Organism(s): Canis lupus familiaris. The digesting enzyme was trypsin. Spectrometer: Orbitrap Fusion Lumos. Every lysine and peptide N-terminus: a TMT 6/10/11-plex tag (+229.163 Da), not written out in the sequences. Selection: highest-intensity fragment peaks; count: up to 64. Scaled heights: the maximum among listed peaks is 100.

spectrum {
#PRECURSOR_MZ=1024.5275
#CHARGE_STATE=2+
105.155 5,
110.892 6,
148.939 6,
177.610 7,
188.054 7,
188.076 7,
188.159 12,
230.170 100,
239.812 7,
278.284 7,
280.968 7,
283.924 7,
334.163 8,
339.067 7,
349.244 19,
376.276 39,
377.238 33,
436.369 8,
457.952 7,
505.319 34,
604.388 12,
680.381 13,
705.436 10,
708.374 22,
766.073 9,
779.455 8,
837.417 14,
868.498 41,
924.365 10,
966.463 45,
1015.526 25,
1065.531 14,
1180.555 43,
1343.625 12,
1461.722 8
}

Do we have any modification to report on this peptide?
Negative.

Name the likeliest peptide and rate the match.
FTTEEEVDYTVEK [99%]

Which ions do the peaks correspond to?
m/z 230.170: whole tag
m/z 349.244: a1
m/z 376.276: y1
m/z 377.238: b1
m/z 505.319: y2
m/z 604.388: y3
m/z 680.381: a4
m/z 705.436: y4
m/z 708.374: b4
m/z 837.417: b5
m/z 868.498: y5
m/z 966.463: b6
m/z 1015.526: prec-H2O(2+)
m/z 1065.531: b7
m/z 1180.555: b8
m/z 1343.625: b9

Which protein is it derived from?
Cysteine desulfurase (NFS1, A0A8C0S3Q0), residues 413 to 425.